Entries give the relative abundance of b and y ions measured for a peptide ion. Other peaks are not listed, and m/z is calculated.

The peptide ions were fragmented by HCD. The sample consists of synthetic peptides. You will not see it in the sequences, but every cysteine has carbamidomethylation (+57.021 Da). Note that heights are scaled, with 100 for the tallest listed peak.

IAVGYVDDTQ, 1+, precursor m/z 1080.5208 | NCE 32
<pre>
147.0764=77 = y1
185.1284=99 = b2
248.1241=90 = y2
284.1969=37 = b3
341.2183=71 = b4
363.1510=15 = y3
478.1780=22 = y4
504.2816=100 = b5
577.2464=26 = y5
603.3501=13 = b6
718.3770=7 = b7
740.3098=7 = y6
797.3312=5 = y7
833.4039=8 = b8
896.3996=6 = y8
934.4517=2 = b9
</pre>

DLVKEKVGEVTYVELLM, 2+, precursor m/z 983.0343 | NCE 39
<pre>
150.0583=16 = y1
229.1183=100 = b2
263.1424=31 = y2
328.1867=25 = b3
499.7795=5 = b9(2+)
585.3243=17 = b5
599.8375=10 = b11(2+)
681.3692=15 = b12(2+)
713.4192=9 = b6
812.4876=14 = b7
869.5091=9 = b8
998.5517=13 = b9
1097.6201=12 = b10
1198.6677=6 = b11
1361.7311=6 = b12
</pre>

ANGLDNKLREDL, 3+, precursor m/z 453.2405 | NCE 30
<pre>
132.1019=11 = y1
186.0873=17 = b2
243.1088=4 = b3
247.1288=6 = y2
387.2294=3 = y6(2+)
444.2509=35 = y7(2+)
501.7644=44 = y8(2+)
532.2725=21 = y4
558.3064=12 = y9(2+)
586.8171=100 = y10(2+)
613.8098=2 = b11(2+)
643.8386=50 = y11(2+)
645.3566=32 = y5
773.4516=9 = y6
887.4945=9 = y7
1002.5214=13 = y8
</pre>

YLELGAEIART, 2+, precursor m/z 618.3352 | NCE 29
<pre>
120.0655=16 = y1
276.1666=6 = y2
277.1547=70 = b2
347.2037=12 = y3
406.1973=49 = b3
460.2878=13 = y4
519.2813=7 = b4
589.3304=18 = y5
660.3675=22 = y6
717.3890=100 = y7
776.3825=3 = b7
830.4730=69 = y8
959.5156=84 = y9
960.5037=29 = b9
1072.5997=8 = y10
</pre>

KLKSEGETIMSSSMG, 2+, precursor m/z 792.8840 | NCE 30
<pre>
207.0798=84 = y2
242.1863=16 = b2
294.1118=34 = y3
370.2813=19 = b3
381.1439=18 = y4
437.2375=16 = b8(2+)
468.1759=20 = y5
493.7795=24 = b9(2+)
559.2997=33 = b10(2+)
586.3559=13 = b5
599.2164=20 = y6
602.8157=20 = b11(2+)
646.3317=10 = b12(2+)
689.8478=29 = b13(2+)
755.3680=27 = b14(2+)
772.4199=32 = b7
873.4677=30 = b8
986.5517=100 = b9
1117.5922=68 = b10
1204.6241=20 = b11
1291.6562=16 = b12
1378.6882=10 = b13
</pre>

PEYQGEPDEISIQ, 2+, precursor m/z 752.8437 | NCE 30
<pre>
147.0764=100 = y1
227.1026=16 = b2
260.1605=27 = y2
347.1925=6 = y3
390.1660=13 = b3
460.2766=2 = y4
518.2245=17 = b4
575.2460=4 = b5
704.2886=54 = b6
801.3989=9 = y7
916.3683=9 = b8
1045.4109=20 = b9
1158.4950=6 = b10
1245.5270=10 = b11
1358.6111=3 = b12
</pre>

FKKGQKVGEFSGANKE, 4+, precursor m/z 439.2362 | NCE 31
<pre>
148.0604=12 = y1
231.1214=8 = y4(2+)
231.1472=6 = b4(2+)
259.6321=8 = y5(2+)
276.1554=29 = y2
303.1481=16 = y6(2+)
334.8625=3 = b9(3+)
359.2239=4 = b6(2+)
376.6823=2 = y7(2+)
383.8853=17 = b10(3+)
390.1983=48 = y3
408.7581=5 = b7(2+)
412.8960=17 = b11(3+)
431.9032=3 = b12(3+)
437.2689=6 = b8(2+)
441.2036=6 = y8(2+)
461.2354=30 = y4
501.7902=37 = b9(2+)
518.2569=100 = y5
536.2949=7 = b15(3+)
575.3244=28 = b10(2+)
605.2889=41 = y6
618.8404=4 = b11(2+)
647.3511=7 = b12(2+)
682.8697=2 = b13(2+)
717.4406=2 = b6
752.3574=2 = y7
816.5090=1 = b7
1002.5731=2 = b9
</pre>

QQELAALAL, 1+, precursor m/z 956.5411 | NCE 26
<pre>
257.1244=16 = b2
386.1670=24 = b3
458.2973=2 = y5
499.2511=27 = b4
570.2882=48 = b5
571.3813=3 = y6
641.3253=100 = b6
754.4094=91 = b7
825.4465=65 = b8
</pre>

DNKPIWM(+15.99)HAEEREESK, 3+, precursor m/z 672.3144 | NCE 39
<pre>
147.1128=48 = y1
230.0771=15 = b2
234.1448=44 = y2
358.1721=17 = b3
363.1874=8 = y3
455.2249=6 = b4
557.7598=56 = y9(2+)
568.3090=5 = b5
631.2775=12 = y10(2+)
648.3311=23 = y5
684.3061=14 = b11(2+)
724.3171=18 = y11(2+)
754.3882=6 = b6
777.3737=33 = y6
829.3856=24 = y13(2+)
906.4163=47 = y7
977.4534=100 = y8
1114.5123=61 = y9
</pre>

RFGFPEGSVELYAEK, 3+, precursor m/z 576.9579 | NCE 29
<pre>
147.1128=16 = y1
276.1554=11 = y2
303.1634=11 = b5(2+)
347.1925=16 = y3
361.1983=5 = b3
367.6847=8 = b6(2+)
396.1954=5 = b7(2+)
426.2291=6 = y7(2+)
439.7114=7 = b8(2+)
508.2667=100 = b4
510.2558=29 = y4
553.7669=3 = b10(2+)
605.3195=6 = b5
611.3035=13 = y11(2+)
623.3399=31 = y5
734.3621=39 = b6
752.3825=65 = y6
791.3835=20 = b7
851.4509=17 = y7
878.4155=28 = b8
938.4829=8 = y8
977.4839=11 = b9
995.5044=23 = y9
1106.5265=9 = b10
1124.5470=5 = y10
1219.6106=2 = b11
</pre>

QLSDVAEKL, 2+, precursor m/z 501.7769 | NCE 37
<pre>
132.1019=11 = y1
242.1499=10 = b2
260.1969=100 = y2
280.1761=1 = y5(2+)
329.1819=11 = b3
389.2395=24 = y3
436.2296=12 = b8(2+)
444.2089=2 = b4
460.2766=46 = y4
543.2773=2 = b5
559.3450=22 = y5
674.3719=10 = y6
761.4039=24 = y7
874.4880=2 = y8
</pre>

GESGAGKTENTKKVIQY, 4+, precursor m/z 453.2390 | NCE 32
<pre>
182.0812=100 = y1
187.0713=70 = b2
260.1656=1 = y6(3+)
274.1034=8 = b3
310.1397=16 = y2
331.1248=1 = b4
389.7447=2 = y6(2+)
402.1619=2 = b5
423.2238=4 = y3
470.2647=5 = y12(3+)
493.9437=6 = y13(3+)
500.9387=4 = b15(3+)
512.9509=12 = y14(3+)
522.2922=1 = y4
541.9615=34 = y15(3+)
543.6249=1 = b16(3+)
561.8113=3 = y9(2+)
612.3351=7 = y10(2+)
650.3872=8 = y5
676.3826=1 = y11(2+)
704.8934=9 = y12(2+)
740.4119=4 = y13(2+)
750.9045=1 = b15(2+)
768.9227=4 = y14(2+)
778.4822=2 = y6
879.5298=1 = y7
</pre>